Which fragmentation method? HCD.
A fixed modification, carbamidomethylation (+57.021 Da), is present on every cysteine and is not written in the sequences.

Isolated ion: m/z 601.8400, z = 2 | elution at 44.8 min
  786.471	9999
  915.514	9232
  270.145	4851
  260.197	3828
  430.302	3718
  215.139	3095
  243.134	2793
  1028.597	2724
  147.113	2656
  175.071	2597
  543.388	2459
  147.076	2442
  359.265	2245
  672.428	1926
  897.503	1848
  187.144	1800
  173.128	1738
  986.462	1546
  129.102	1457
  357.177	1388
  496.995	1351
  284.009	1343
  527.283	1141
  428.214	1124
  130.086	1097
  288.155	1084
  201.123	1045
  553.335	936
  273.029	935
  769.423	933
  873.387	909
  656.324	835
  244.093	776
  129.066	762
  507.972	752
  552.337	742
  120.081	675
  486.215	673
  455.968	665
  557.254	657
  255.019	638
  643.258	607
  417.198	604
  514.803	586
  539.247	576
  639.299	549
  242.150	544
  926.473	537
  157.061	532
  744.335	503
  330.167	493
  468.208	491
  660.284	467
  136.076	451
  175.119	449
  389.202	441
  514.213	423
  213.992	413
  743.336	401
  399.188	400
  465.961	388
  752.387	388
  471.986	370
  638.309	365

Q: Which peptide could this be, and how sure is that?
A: SSLENEIAVLK
Conf.: probable

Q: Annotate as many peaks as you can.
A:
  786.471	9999 [y7]
  915.514	9232 [y8]
  270.145	4851 [b3-H2O]
  260.197	3828 [y2]
  430.302	3718 [y4]
  215.139	3095 [internal LE-CO]
  243.134	2793 [internal LE]
  1028.597	2724 [y9]
  147.113	2656 [y1]
  175.071	2597 [b2]
  543.388	2459 [y5]
  147.076	2442 [a2]
  359.265	2245 [y3]
  672.428	1926 [y6]
  897.503	1848 [y8-H2O]
  187.144	1800 [n/a]
  173.128	1738 [internal SL-CO]
  986.462	1546 [n/a]
  129.102	1457 [y1-H2O]
  357.177	1388 [internal LEN]
  496.995	1351 [n/a]
  284.009	1343 [n/a]
  527.283	1141 [n/a]
  428.214	1124 [internal NEIA]
  130.086	1097 [y1-NH3]
  288.155	1084 [b3]
  201.123	1045 [internal SL]
  553.335	936 [n/a]
  273.029	935 [n/a]
  769.423	933 [n/a]
  873.387	909 [n/a]
  656.324	835 [n/a]
  244.093	776 [internal EN]
  129.066	762 [n/a]
  507.972	752 [n/a]
  552.337	742 [n/a]
  120.081	675 [n/a]
  486.215	673 [n/a]
  455.968	665 [n/a]
  557.254	657 [n/a]
  255.019	638 [n/a]
  643.258	607 [b6-NH3]
  417.198	604 [b4]
  514.803	586 [y9++]
  539.247	576 [n/a]
  639.299	549 [n/a]
  242.150	544 [n/a]
  926.473	537 [n/a]
  157.061	532 [b2-H2O]
  744.335	503 [n/a]
  330.167	493 [internal SLE]
  468.208	491 [n/a]
  660.284	467 [b6]
  136.076	451 [n/a]
  175.119	449 [n/a]
  389.202	441 [a4]
  514.213	423 [b5-NH3]
  213.992	413 [n/a]
  743.336	401 [n/a]
  399.188	400 [b4-H2O]
  465.961	388 [n/a]
  752.387	388 [n/a]
  471.986	370 [n/a]
  638.309	365 [n/a]

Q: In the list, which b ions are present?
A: b2, b3, b4 and b6.

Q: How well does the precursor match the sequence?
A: The error is +8.3 ppm relative to the theoretical m/z of 601.8350.